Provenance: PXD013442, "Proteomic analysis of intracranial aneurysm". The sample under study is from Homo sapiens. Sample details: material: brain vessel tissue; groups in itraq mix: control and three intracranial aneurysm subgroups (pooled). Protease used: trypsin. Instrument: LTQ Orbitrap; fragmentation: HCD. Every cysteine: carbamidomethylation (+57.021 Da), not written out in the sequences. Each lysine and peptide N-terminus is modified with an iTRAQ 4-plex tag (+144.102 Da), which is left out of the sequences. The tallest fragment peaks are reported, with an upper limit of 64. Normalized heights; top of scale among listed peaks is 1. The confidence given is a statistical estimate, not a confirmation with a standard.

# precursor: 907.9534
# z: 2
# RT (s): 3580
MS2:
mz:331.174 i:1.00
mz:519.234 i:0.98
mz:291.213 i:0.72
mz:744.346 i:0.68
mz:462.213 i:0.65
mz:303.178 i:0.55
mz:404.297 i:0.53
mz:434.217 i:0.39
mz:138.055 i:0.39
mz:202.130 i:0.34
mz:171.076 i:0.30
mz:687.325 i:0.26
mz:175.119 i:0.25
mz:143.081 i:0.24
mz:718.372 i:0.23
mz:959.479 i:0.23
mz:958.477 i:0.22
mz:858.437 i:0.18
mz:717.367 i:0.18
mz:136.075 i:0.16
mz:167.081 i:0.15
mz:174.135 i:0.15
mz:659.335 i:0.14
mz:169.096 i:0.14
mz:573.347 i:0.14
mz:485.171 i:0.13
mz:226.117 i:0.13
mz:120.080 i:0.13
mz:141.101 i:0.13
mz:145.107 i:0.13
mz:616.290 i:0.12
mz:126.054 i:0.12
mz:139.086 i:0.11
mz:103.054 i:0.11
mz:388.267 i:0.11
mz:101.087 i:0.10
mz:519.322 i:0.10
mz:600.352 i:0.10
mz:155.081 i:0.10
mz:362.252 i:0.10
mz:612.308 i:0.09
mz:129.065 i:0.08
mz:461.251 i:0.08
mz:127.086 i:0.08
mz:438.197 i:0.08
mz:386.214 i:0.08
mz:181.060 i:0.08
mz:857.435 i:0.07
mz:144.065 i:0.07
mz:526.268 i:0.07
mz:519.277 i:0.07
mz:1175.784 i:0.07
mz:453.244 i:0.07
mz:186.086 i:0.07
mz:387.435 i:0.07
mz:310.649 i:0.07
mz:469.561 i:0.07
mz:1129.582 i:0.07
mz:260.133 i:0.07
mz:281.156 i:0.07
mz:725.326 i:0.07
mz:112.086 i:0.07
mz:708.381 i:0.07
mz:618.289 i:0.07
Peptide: GEMGPAGIP(+15.99)GAP(+15.99)GLMGAR, probability 0.70 or other, probability 0.30
What each peak is: 112.086 = Imm-R-NH3 | 127.086 = internal-GP-CO | 129.065 = internal-AG | 141.101 = internal-PA-CO | 143.081 = internal-P(+15.99)G-CO | 155.081 = internal-GP | 169.096 = internal-PA | 171.076 = internal-P(+15.99)G | 174.135 = a1 | 175.119 = y1 | 202.130 = b1 | 226.117 = internal-GPA | 303.178 = y3 | 331.174 = b2 | 434.217 = y4 | 462.213 = b3 | 519.234 = b4 | 616.290 = b5 | 687.325 = b6 | 717.367 = y7 | 744.346 = b7 | 857.435 = b8 | 958.477 = y10 | 959.479 = y10 isotope